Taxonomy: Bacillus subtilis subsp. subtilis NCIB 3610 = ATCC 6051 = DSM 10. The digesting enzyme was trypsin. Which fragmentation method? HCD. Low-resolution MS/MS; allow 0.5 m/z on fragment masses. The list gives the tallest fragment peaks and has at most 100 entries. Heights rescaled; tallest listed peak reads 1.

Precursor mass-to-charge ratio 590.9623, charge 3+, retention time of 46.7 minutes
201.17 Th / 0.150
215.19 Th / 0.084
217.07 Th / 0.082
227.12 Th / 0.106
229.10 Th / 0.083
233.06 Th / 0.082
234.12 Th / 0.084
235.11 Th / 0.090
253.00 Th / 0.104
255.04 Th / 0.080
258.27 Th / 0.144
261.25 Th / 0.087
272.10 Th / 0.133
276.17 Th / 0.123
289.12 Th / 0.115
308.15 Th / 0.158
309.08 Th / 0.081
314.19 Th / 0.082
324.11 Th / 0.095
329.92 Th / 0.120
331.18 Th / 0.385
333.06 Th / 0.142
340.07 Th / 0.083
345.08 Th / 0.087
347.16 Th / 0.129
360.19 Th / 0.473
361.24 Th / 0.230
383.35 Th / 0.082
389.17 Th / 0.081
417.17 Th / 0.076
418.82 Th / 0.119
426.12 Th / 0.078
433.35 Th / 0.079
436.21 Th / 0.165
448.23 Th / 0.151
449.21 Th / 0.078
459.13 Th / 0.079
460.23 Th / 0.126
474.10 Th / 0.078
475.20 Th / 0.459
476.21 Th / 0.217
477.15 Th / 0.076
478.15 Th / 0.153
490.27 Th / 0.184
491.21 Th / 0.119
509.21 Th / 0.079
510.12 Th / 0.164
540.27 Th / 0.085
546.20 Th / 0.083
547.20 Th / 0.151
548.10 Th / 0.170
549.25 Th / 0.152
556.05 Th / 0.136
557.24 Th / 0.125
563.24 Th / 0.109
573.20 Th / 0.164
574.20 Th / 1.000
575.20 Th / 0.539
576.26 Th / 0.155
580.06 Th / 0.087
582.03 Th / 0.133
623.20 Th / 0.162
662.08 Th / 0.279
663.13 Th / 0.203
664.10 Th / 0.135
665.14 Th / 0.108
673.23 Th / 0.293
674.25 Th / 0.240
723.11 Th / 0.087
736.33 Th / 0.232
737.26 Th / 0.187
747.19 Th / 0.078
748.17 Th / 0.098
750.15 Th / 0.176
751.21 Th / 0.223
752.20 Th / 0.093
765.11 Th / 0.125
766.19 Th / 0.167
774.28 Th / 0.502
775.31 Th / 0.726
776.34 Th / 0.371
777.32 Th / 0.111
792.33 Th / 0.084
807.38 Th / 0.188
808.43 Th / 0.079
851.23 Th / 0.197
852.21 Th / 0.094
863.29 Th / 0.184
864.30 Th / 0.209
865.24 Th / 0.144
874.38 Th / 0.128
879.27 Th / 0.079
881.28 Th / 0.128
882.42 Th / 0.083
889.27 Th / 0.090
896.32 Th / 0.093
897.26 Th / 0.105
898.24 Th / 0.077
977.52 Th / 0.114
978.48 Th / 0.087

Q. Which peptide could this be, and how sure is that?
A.
1. DHASYYNLALLYAEK (0.99)

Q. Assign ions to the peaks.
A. 253.00 -> b2 | 276.17 -> y2 | 324.11 -> b3 | 347.16 -> y3 | 417.17 -> b7-H2O^2+ | 426.12 -> b7^2+ | 510.12 -> y4 | 574.20 -> b5 | 623.20 -> y5 | 736.33 -> y6 | 807.38 -> y7 | 808.43 -> y7 iso1 | 851.23 -> b7 | 852.21 -> b7 iso1

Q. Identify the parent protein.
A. Rhomboid protease GluP (gluP, P54493), residues 457 to 471.

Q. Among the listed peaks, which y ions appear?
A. y2, y3, y4, y5, y6 and y7.

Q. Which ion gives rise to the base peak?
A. The peak at m/z 574.20 is the ion b5, which here means the first 5 residues (DHASY), charge 1+.